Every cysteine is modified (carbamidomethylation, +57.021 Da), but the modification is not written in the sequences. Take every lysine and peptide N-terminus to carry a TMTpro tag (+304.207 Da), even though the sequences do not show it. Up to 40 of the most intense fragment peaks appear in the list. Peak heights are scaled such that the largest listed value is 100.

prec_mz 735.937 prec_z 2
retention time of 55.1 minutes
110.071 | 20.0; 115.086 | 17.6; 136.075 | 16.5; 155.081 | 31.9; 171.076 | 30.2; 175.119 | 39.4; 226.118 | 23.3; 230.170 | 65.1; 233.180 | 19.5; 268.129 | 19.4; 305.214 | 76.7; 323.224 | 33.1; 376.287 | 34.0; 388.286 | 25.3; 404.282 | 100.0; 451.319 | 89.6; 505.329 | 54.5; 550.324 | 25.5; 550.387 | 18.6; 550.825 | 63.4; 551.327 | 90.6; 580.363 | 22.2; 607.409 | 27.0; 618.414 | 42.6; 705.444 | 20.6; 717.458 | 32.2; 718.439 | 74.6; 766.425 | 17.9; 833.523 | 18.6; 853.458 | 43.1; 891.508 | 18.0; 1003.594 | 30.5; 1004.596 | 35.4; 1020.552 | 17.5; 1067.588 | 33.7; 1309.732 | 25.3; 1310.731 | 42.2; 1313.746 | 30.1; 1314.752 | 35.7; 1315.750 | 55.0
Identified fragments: y(1) 451.319, y(2) 580.363, y(4) 766.425, y(5) 853.458, y(7) 1067.588, b(1) 404.282, b(2) 505.329, b(3) 618.414, b(4) 705.444, b(6) 891.508, b(7) 1020.552, a(1) 376.287, intact tag 305.214
Suggested sequence: VTISGEEK
Confidence: secure
Alternatives: nothing close
Calculated mass: 1469.8587 Da
Share of listed intensity explained: 38%
Cleavages seen: 6 of 7
Observed mass: 1469.859 Da
Stretches of unproven order: G5-E6

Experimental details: In terms of species, the sample is from Homo sapiens. Proteins were cut into peptides with trypsin. The peptide ions were fragmented by HCD; the mass spectrometer was Orbitrap Exploris 480.